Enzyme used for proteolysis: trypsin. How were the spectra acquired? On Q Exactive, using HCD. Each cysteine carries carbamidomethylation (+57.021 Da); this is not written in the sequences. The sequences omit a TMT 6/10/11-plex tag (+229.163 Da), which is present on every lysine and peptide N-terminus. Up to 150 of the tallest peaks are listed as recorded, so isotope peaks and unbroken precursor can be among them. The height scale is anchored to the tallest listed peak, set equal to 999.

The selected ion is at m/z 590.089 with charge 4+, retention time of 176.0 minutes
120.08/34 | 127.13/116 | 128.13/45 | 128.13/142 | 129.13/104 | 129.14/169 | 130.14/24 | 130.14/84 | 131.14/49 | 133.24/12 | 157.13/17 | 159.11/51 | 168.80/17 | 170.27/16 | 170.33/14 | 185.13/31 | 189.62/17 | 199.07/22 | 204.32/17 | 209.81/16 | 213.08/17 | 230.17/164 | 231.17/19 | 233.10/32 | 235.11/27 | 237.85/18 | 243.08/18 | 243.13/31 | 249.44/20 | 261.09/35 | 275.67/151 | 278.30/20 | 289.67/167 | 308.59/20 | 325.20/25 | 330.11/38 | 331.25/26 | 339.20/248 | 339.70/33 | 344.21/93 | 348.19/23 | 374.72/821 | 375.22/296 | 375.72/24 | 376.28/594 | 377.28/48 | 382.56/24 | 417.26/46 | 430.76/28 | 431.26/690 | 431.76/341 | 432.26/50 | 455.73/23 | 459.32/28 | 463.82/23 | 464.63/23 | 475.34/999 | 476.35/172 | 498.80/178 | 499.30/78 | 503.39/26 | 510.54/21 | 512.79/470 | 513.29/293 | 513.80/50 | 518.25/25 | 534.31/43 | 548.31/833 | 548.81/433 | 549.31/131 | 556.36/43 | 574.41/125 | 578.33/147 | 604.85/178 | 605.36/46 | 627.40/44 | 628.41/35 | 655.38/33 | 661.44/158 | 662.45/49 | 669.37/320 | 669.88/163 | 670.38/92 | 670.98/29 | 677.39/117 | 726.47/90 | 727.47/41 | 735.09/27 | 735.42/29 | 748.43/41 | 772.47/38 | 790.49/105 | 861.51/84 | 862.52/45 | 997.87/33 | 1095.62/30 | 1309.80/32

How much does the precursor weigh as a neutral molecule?
From (m/z − 1.00728) × 4 we get 2356.327 Da.

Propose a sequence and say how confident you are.
1) NPHVALYALEVMESVVK (high, 99%)

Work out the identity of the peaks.
376.28: y1
475.34: y2
574.41: y3
661.44: y4
790.49: y5
344.21: b1
578.33: b3
289.67: b3 2+
677.39: b4
339.20: b4 2+
748.43: b5
374.72: b5 2+
861.51: b6
431.26: b6 2+
512.79: b7 2+
1095.62: b8
548.31: b8 2+
604.85: b9 2+
669.37: b10 2+
772.47: y5-H2O
157.13: AL-CO internal
185.13: AL internal
233.10: ME-CO internal
235.11: YA internal
243.08: ME-H2O internal
243.13: LE internal
261.09: ME internal
348.19: ALY internal
230.17: tag ion
127.13: reporter
128.13: reporter
128.13: reporter
129.13: reporter
129.14: reporter
130.14: reporter
130.14: reporter
131.14: reporter
231.17: tag ion isotope
339.70: b4 2+ isotope
375.22: b5 2+ isotope
375.72: b5 2+ 2nd isotope
377.28: y1 isotope
431.76: b6 2+ isotope
432.26: b6 2+ 2nd isotope
476.35: y2 isotope
513.29: b7 2+ isotope
513.80: b7 2+ 2nd isotope
548.81: b8 2+ isotope
549.31: b8 2+ 2nd isotope
605.36: b9 2+ isotope
662.45: y4 isotope
669.88: b10 2+ isotope
670.38: b10 2+ 2nd isotope
862.52: b6 isotope

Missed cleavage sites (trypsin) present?
Missed cleavages: none.

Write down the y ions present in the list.
y1, y2, y3, y4 and y5.

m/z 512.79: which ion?
m/z: 512.79 | Ion: b7 2+ | Description: the first 7 residues (NPHVALY), charge 2+

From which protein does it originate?
Hepatocyte growth factor-regulated tyrosine kinase substrate (HGS, O14964), residues 57 to 73.